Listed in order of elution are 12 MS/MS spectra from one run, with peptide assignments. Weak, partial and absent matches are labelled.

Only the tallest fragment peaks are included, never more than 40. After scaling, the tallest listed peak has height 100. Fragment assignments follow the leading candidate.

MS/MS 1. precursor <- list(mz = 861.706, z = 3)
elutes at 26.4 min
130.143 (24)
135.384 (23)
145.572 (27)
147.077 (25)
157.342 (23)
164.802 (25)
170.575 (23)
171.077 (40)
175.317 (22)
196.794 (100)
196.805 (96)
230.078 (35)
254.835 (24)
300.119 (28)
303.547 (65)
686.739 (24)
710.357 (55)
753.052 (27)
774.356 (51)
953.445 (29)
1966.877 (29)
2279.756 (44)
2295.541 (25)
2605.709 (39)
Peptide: no peptide assigned
Measured neutral mass: 2582.096 Da

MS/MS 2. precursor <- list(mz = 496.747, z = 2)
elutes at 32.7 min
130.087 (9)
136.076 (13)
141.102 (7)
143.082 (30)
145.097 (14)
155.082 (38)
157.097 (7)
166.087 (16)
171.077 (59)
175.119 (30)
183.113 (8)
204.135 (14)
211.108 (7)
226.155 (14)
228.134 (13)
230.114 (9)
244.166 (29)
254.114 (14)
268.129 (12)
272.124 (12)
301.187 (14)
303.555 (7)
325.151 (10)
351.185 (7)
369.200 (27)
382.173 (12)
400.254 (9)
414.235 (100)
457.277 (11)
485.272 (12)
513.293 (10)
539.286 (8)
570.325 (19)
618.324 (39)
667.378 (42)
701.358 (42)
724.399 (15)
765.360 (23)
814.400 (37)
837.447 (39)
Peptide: unknown
Measured neutral mass: 991.479 Da

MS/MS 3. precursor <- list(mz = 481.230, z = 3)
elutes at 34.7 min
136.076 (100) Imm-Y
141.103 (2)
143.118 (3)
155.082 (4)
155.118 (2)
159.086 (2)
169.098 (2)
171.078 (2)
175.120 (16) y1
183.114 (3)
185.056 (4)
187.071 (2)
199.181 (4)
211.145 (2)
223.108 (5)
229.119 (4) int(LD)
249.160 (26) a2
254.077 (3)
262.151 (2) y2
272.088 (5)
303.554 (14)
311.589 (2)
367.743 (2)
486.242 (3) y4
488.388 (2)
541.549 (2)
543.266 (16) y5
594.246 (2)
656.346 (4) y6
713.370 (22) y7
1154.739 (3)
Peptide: YLDSSYGLGSHSR - 90%
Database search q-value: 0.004
Protein match: Amine oxidase (AOC2, A0A9L0TLM3)
Measured neutral mass: 1440.668 Da

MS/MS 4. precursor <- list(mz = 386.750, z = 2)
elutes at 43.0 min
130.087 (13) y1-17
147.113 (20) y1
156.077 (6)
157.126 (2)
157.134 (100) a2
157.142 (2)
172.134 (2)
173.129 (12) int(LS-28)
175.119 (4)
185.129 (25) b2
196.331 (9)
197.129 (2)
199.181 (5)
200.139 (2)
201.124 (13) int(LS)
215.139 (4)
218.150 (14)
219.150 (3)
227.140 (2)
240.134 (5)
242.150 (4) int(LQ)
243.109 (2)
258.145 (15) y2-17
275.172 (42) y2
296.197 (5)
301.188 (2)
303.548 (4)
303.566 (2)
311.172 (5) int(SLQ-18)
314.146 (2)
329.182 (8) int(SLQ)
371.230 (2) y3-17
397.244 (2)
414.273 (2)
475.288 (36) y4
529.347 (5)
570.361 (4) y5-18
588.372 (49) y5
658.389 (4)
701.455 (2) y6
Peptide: ALLSLQK - 85%
Measured neutral mass: 771.485 Da

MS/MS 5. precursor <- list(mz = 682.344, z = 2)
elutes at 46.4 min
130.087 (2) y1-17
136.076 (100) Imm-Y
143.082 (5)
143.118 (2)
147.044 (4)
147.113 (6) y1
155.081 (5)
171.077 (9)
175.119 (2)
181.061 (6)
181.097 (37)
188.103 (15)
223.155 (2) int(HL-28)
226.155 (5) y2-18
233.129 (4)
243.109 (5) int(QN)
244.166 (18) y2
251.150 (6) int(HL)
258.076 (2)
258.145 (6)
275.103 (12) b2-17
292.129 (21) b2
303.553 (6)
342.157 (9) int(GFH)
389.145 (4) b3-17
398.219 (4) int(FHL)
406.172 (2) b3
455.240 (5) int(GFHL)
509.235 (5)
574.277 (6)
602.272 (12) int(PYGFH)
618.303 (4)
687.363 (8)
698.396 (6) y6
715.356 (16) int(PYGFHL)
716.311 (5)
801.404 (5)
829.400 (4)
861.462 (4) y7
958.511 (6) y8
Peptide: YQNPYGFHLPK - 99%
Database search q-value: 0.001
Protein match: Matrix metallopeptidase 20 (MMP20, F7BFH0)
Measured neutral mass: 1362.673 Da

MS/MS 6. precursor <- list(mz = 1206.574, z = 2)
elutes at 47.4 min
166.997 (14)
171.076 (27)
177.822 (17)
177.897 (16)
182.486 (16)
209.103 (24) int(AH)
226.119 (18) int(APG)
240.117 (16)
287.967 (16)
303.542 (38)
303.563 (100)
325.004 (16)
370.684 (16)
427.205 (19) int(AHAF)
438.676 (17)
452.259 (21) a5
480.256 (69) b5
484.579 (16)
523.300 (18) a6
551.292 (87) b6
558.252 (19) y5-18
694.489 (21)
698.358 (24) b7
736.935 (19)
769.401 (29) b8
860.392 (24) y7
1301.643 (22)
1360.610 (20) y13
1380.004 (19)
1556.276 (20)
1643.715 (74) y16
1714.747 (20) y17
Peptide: GTLAHAFAPGEGLGGDTHFDNAEK - 90%
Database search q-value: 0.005
Protein match: Matrix metallopeptidase 20 (MMP20, F7BFH0)
Measured neutral mass: 2411.133 Da

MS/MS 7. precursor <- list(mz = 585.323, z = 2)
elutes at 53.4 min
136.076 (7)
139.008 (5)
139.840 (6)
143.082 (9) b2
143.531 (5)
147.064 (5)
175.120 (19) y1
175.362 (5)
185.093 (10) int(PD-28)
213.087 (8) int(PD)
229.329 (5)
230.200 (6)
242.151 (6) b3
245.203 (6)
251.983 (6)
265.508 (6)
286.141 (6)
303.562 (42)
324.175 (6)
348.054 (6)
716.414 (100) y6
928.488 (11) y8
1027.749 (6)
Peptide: AAVPDPMLLSR - 70%
Measured neutral mass: 1168.631 Da

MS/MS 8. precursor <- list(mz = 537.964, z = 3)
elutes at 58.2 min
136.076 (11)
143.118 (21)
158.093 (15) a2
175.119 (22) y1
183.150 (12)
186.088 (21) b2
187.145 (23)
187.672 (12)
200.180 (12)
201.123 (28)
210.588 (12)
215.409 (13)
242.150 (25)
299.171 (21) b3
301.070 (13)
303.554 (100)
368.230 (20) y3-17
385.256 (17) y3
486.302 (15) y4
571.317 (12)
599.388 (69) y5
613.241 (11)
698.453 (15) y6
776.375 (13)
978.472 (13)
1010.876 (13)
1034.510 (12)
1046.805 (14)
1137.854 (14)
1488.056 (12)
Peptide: NAIQSVDADVLTPIR - 99%
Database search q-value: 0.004
Protein match: Podocan (PODN, A0A9L0TSA6)
Measured neutral mass: 1610.870 Da

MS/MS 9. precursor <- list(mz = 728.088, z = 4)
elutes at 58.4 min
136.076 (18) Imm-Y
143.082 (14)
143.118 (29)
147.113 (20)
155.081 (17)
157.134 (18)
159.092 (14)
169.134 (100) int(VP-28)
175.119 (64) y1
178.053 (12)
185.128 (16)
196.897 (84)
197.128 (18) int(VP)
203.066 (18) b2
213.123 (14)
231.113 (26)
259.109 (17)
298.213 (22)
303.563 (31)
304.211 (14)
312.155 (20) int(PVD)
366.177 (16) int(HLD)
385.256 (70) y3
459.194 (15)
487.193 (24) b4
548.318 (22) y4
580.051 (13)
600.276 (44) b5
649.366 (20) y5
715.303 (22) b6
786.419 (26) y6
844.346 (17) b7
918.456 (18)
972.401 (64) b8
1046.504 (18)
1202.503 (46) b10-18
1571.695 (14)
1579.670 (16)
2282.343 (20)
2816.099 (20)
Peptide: DSFHLDEQFTVPVDM(ox)M(ox)QAHTYPLR - 90%
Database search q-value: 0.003
Protein match: Serpin family F member 2 (SERPINF2, A0A9L0TER8)
Measured neutral mass: 2908.323 Da

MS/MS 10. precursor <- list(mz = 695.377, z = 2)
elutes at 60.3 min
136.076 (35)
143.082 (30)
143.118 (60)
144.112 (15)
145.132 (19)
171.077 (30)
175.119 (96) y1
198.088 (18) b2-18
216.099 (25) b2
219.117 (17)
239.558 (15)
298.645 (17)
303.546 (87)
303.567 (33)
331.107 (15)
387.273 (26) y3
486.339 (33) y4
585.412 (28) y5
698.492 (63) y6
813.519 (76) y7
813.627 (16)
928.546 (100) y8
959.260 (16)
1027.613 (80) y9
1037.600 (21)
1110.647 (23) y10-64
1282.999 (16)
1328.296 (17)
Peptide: NTM(ox)VDDLVVLVR - 99%
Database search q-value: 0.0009
Protein match: Complement component C8 beta chain (C8B, A0A3Q2LBD1)
Measured neutral mass: 1388.739 Da

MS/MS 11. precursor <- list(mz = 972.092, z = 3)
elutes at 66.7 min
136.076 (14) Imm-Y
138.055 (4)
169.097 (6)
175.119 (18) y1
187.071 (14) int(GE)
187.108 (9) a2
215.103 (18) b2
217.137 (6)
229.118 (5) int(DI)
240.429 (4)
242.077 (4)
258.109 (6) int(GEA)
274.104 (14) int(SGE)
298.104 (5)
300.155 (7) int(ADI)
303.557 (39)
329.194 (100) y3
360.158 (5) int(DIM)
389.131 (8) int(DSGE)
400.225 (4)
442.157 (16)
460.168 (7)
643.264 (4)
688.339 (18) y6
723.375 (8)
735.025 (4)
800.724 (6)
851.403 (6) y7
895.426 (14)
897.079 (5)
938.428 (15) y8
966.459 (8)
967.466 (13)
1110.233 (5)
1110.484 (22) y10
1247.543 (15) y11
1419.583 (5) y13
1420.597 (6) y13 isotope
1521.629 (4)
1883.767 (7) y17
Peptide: VDSGEADIMISFETGDHGDSYPFDGPR - 90%
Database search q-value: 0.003
Protein match: Matrix metallopeptidase 20 (MMP20, F7BFH0)
Measured neutral mass: 2913.254 Da

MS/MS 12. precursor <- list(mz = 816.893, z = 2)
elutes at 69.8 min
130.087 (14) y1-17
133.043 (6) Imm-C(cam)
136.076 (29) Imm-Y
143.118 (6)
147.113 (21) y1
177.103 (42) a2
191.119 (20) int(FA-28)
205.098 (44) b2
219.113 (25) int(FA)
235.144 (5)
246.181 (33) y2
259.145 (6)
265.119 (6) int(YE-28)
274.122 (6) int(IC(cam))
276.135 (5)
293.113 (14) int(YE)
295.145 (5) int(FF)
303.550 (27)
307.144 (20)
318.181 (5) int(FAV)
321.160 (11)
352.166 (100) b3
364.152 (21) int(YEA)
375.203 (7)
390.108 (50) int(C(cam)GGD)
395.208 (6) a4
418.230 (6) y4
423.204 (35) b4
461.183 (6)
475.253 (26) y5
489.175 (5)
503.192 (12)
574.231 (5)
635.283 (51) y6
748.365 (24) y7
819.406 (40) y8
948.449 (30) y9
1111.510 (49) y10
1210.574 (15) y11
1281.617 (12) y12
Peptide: GFFAVYEAIC(cam)GGDVK - 99%
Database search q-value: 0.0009
Protein match: Metalloendopeptidase (BMP1, F6YTB8)
Measured neutral mass: 1631.771 Da

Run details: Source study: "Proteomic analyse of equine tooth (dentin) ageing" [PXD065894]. This one is from Equus caballus. Dentin powder decalcified with EDTA, then guanidine hydrochloride extraction, dialysis, trypsin digestion, C18 ZipTip desalting; nano-LC C18 90 min gradient, Q Exactive HF DDA top16 HCD, label-free quantification. Digestion of the proteins employed trypsin. Data acquired on Q Exactive HF.